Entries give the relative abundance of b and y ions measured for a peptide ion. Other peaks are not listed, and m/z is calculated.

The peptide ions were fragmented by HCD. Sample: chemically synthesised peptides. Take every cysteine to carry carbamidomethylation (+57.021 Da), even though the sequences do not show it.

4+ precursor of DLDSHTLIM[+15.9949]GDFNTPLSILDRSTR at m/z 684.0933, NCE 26
846.439 = 100 (y15 2+)
579.336 = 95 (y10 2+)
686.881 = 94 (y12 2+)
760.415 = 75 (y13 2+)
895.452 = 53 (b8)
629.859 = 49 (y11 2+)
782.368 = 46 (b7)
919.957 = 39 (y16 2+)
835.752 = 33 (y22 3+)
613.640 = 20 (y16 3+)
817.928 = 17 (y14 2+)
1214.536 = 17 (b11)
229.118 = 16 (b2)
521.747 = 13 (b9 2+)
607.772 = 13 (b11 2+)
788.851 = 11 (b14 2+)
669.284 = 10 (b6)
386.559 = 9 (y10 3+)
1042.487 = 8 (b9)
448.230 = 7 (b8 2+)
519.300 = 7 (y4)
420.242 = 6 (y11 3+)
651.335 = 6 (y17 3+)
797.409 = 6 (y21 3+)
976.499 = 6 (y17 2+)
550.258 = 5 (b10 2+)
260.154 = 3 (y4 2+)
474.267 = 3 (y8 2+)
1083.565 = 3 (y19 2+)
344.145 = 2 (b3)
391.688 = 2 (b7 2+)
530.809 = 2 (y9 2+)
681.306 = 2 (b12 2+)
1099.509 = 2 (b10)
175.119 = 1 (y1)
568.236 = 1 (b5)

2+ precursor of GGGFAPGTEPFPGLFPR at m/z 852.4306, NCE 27
657.846 = 100 (y12 2+)
1314.684 = 66 (y12)
930.520 = 44 (y8)
693.364 = 20 (y13 2+)
390.177 = 17 (b5)
686.398 = 13 (y6)
1059.562 = 9 (y9)
319.140 = 8 (b4)
1217.631 = 7 (y11)
272.172 = 6 (y2)
774.342 = 6 (b9)
419.240 = 5 (y3)
1160.610 = 4 (y10)
1385.721 = 4 (y13)
645.299 = 3 (b8)
487.230 = 2 (b6)
544.251 = 2 (b7)
1018.463 = 2 (b11)
833.467 = 1 (y7)
1285.621 = 1 (b14)

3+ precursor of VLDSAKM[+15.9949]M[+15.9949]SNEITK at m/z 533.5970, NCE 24
693.816 = 100 (y12 2+)
750.358 = 24 (y13 2+)
213.160 = 18 (b2)
636.302 = 11 (y11 2+)
328.187 = 3 (b3)
592.786 = 3 (y10 2+)
248.160 = 2 (y2)
557.268 = 2 (y9 2+)

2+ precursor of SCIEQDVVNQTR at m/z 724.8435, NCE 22
248.070 = 100 (b2)
518.268 = 96 (y4)
1088.533 = 77 (y9)
617.337 = 75 (y5)
831.432 = 62 (y7)
959.490 = 60 (y8)
361.154 = 54 (b3)
490.197 = 45 (b4)
1201.617 = 41 (y10)
276.167 = 30 (y2)
832.351 = 24 (b7)
931.419 = 24 (b8)
733.282 = 22 (b6)
404.225 = 21 (y3)
601.312 = 21 (y10 2+)
175.119 = 16 (y1)
618.255 = 15 (b5)
1173.521 = 10 (b10)
681.328 = 8 (y11 2+)
1045.462 = 6 (b9)
1274.568 = 5 (b11)
480.249 = 3 (y8 2+)
544.770 = 2 (y9 2+)

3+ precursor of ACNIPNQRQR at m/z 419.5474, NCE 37
399.720 = 100 (y6 2+)
513.284 = 46 (y8 2+)
456.262 = 24 (y7 2+)
798.433 = 20 (y6)
175.119 = 18 (y1)
593.299 = 17 (y9 2+)
232.075 = 16 (b2)
303.178 = 8 (y2)
351.194 = 7 (y5 2+)
346.118 = 4 (b3)
701.380 = 3 (y5)
294.172 = 2 (y4 2+)
459.279 = 1 (y3)
587.337 = 1 (y4)